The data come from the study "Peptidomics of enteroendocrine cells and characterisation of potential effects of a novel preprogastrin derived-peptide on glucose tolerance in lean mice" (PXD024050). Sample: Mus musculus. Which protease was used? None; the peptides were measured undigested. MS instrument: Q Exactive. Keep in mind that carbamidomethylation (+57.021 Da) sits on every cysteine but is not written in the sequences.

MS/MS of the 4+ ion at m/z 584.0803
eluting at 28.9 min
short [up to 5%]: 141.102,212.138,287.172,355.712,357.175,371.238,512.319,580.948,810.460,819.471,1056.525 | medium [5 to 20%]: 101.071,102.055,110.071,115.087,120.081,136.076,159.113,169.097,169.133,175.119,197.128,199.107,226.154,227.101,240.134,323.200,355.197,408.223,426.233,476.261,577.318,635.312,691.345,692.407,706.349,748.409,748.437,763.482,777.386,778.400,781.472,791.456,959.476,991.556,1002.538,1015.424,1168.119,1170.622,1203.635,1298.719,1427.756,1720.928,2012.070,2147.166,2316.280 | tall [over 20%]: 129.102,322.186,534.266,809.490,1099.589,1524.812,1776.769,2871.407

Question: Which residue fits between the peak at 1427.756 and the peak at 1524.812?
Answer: The difference is 97.056, which corresponds to proline (P), residue mass 97.053.

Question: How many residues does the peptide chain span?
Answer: 22 residues in total.

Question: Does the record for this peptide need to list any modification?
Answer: None to report.

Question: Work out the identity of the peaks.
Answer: 175.119 y1 +R, 322.186 y2 +F, 534.266 y4 +PD, 635.312 y5 +T, 706.349 y6 +A, 777.386 y7 +A, 1002.538 y9 +PK, 1099.589 y10 +P, 1170.622 y11 +A, 1298.719 y12 +K, 1427.756 y13 +E, 1524.812 y14 +P, 1720.928 y16 +PV, 287.172 b3 +KGT, 512.319 b5 +PK, 355.712 b7²⁺ +TP, 809.490 b8 +V, 169.097 b2-NH3, 692.407 b7-H2O, 169.133 int(PV-CO), 197.128 int(PV), 199.107 int(TP), 226.154 int(PK), 227.101 int(PE), 355.197 int(PEK), 426.233 int(PEKA), 102.055 imm E, 120.081 imm F

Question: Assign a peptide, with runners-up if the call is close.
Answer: KGTPKTPVPEKAPPKAATPDFR (near certain)

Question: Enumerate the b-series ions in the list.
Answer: b3, b5, b7 and b8.